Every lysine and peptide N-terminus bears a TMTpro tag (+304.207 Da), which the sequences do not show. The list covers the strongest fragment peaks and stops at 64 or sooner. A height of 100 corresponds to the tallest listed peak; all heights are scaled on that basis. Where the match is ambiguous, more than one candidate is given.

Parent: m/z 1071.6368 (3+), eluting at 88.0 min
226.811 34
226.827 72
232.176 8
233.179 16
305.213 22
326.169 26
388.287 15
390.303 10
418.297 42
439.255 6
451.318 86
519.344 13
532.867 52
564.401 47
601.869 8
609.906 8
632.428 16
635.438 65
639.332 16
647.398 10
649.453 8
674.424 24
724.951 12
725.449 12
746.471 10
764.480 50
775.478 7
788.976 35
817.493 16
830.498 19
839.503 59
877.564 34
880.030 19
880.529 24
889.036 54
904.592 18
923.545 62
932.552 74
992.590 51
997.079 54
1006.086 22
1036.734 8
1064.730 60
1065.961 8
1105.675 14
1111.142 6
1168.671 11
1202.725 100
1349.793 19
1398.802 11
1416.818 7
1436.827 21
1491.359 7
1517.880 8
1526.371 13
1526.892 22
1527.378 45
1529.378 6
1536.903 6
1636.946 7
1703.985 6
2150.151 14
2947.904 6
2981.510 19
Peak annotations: 305.213 [whole tag] | 326.169 [internal-PID] | 390.303 [a1] | 418.297 [b1] | 439.255 [internal-PIDI] | 451.318 [y1] | 519.344 [b2] | 532.867 [b4^2+] | 564.401 [y2] | 601.869 [y8^2+] | 609.906 [b6^2+] | 632.428 [b3] | 635.438 [y3] | 639.332 [internal-PIDIEA] | 674.424 [b7^2+] | 724.951 [b8^2+] | 725.449 [b8^2+ isotope] | 746.471 [y4-18] | 764.480 [y4] | 788.976 [b9^2+] | 830.498 [b10-18^2+] | 839.503 [b10^2+] | 877.564 [y5] | 880.030 [b11-18^2+] | 880.529 [b11-17^2+] | 889.036 [b11^2+] | 923.545 [b12-18^2+] | 932.552 [b12^2+] | 992.590 [y6] | 997.079 [b13-18^2+] | 1006.086 [b13^2+] | 1036.734 [a4] | 1064.730 [b4] | 1065.961 [precursor-17^3+] | 1105.675 [y7] | 1168.671 [b16^2+] | 1202.725 [y8] | 1349.793 [y9] | 1436.827 [y10] | 1517.880 [y11-18] | 1636.946 [y12]
Possible sequences:
1. ITLKPGETQTVSFPIDIEALK (near certain, 99%)
Theoretical neutral mass: 3211.8890 Da
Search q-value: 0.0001
Observed mass: 3211.889 Da
Order taken from the database: P5-G6

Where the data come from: Peptides were produced with trypsin as the protease. Which instrument? Orbitrap Fusion Lumos.